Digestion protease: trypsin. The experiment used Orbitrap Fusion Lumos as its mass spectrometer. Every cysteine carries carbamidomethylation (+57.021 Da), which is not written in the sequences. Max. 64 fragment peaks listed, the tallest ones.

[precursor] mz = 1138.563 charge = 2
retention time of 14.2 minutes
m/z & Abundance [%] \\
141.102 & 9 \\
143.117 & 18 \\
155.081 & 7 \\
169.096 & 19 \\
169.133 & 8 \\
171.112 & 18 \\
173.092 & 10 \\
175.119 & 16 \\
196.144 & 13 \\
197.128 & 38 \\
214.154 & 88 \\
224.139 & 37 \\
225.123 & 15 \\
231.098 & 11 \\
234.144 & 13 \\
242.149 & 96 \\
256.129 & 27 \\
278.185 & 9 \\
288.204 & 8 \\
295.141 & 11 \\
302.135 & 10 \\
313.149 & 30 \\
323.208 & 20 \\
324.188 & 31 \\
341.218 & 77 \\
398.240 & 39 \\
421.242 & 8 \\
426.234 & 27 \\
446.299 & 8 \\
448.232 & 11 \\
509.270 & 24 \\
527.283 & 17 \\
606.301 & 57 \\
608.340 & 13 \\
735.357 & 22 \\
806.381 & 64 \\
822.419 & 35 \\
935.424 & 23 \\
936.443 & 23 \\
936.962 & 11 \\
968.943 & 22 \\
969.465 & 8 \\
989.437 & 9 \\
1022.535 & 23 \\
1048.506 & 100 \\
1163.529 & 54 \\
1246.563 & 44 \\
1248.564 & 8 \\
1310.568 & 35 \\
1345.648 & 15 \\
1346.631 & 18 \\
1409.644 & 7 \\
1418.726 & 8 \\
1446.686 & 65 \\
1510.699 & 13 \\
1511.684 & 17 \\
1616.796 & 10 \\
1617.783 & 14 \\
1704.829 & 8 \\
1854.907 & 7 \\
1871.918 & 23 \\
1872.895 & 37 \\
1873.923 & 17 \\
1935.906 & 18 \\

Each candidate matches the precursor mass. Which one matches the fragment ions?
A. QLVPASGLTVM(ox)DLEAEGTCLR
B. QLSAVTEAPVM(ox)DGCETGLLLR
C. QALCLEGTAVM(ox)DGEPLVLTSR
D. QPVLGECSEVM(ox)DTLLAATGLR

Candidate A. Matched b and y ions stand at 13 for A, 3 for B, 1 for C and 3 for D.

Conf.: high, 99%
Matched peaks: 141.102 -> internal-PA-CO, 143.117 -> internal-GL-CO, 169.096 -> internal-PA, 169.133 -> internal-VP-CO, 171.112 -> internal-GL, 175.119 -> y1, 197.128 -> internal-VP, 214.154 -> a2, 224.139 -> b2-H2O, 225.123 -> b2-NH3, 242.149 -> b2, 256.129 -> internal-PAS, 288.204 -> y2, 313.149 -> internal-PASG, 323.208 -> b3-H2O, 324.188 -> b3-NH3, 341.218 -> b3, 421.242 -> b4-NH3, 426.234 -> internal-PASGL, 448.232 -> y3, 527.283 -> internal-PASGLT, 606.301 -> y5, 806.381 -> y7, 935.424 -> y8, 1048.506 -> y9, 1163.529 -> y10, 1246.563 -> y11-CH4SO, 1310.568 -> y11, 1345.648 -> y12-CH4SO, 1409.644 -> y12, 1446.686 -> y13-CH4SO, 1616.796 -> y15-CH4SO, 1871.918 -> y18-CH4SO, 1935.906 -> y18